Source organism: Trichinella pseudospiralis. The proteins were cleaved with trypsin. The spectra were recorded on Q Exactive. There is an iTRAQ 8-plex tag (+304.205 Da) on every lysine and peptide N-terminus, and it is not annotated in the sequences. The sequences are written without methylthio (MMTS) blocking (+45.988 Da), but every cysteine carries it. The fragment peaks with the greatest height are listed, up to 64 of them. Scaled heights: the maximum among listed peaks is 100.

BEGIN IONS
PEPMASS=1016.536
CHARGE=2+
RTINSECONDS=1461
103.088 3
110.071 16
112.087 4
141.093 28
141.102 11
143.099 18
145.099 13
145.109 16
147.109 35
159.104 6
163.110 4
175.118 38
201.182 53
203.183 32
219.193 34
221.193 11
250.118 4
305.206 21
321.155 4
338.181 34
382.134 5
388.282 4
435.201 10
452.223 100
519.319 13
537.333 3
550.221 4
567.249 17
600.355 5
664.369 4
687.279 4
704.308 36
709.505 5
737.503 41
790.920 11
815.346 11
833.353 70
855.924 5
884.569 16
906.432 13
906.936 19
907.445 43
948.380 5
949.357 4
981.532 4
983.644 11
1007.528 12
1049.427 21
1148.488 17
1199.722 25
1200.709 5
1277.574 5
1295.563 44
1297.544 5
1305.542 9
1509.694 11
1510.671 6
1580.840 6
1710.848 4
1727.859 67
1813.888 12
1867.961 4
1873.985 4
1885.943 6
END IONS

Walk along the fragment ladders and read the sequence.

Since the precursor at m/z 1016.536 has charge 2+, its neutral mass is 2031.057 Da.

The y ions, taken from the C-terminus, build up from water plus a proton (19.018):
y1 175.118: +156.100 = R
y2 338.181: +163.063 = Y
y3 452.223: +114.042 = N
y4 567.249: +115.026 = perhaps D
y5 704.308: +137.059 = H
y6 833.353: +129.045 = E
y7 948.380: +115.027 = D
y8 1049.427: +101.047 = T
y9 1148.488: +99.061 = V
y10 1295.563: +147.075 = F
From the end of the y ladder to the whole peptide (MH+): 736.50 = K(+304.21) with the terminal +304.21

b-ion ladder, read starting at the N-terminus, from a single proton (1.007):
b1 737.503: +736.496 = K(+304.21) with the terminal +304.21
b2 884.569: +147.066 = F
b3 983.644: +99.075 = V
b5 1199.722: +216.078 = a gap, perhaps D + T, or E + S
b? 1580.840: +381.118 = unidentified residues
Interval from the last b ion to the full peptide (MH+ less H2O): 433.21 = unidentified residues

Partial sequence: KFVTDEH{115.026}NYR.

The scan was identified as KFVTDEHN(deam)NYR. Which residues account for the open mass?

115.026 = N(deam) (calculated 115.027)
Total: 2031.064 Da calculated, 2031.057 Da from the precursor.

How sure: almost certain
Fragment matches: 110.071 imm H, 112.087 imm R-NH3, 175.118 y1, 321.155 y2-NH3, 338.181 y2, 382.134 int(DEH), 435.201 y3-NH3, 452.223 y3, 550.221 y4-NH3, 567.249 y4, 600.355 b5++, 687.279 y5-NH3, 704.308 y5, 709.505 a1, 737.503 b1, 790.920 b8++, 815.346 y6-H2O, 833.353 y6, 884.569 b2, 948.380 y7, 983.644 b3, 1007.528 p-H2O++, 1049.427 y8, 1148.488 y9, 1199.722 b5, 1295.563 y10, 1580.840 b8